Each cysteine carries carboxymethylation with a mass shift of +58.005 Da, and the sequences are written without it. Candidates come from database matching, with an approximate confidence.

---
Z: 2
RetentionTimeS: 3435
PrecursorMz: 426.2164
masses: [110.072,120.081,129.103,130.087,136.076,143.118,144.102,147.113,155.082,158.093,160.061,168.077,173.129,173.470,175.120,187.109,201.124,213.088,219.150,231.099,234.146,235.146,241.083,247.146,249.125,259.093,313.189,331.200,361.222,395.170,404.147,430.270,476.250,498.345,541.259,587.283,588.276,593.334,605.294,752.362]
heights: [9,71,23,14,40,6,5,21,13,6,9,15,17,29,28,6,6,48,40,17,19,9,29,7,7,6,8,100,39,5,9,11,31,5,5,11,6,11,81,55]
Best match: VFEDSVR
Confidence: confident
Molecular formula: C37H58N10O13
Bonds covered: 5 of 6
Peaks accounted for: 175.120 is y1, 361.222 is y3, 476.250 is y4, 605.294 is y5, 752.362 is y6, 247.146 is b2, 158.093 is y1-NH3, 587.283 is y5-H2O, 219.150 is a2, 187.109 is SV internal, 120.081 is imm(F)

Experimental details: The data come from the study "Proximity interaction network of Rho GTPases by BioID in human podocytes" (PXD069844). The specimen is from Homo sapiens. Recorded for this sample: material: immortalized podocytes, streptavidin pulldown; treatment: BioID bait Rac1; genotype: wild type. Enzymatic digestion was performed using trypsin. Recorded on Orbitrap Fusion.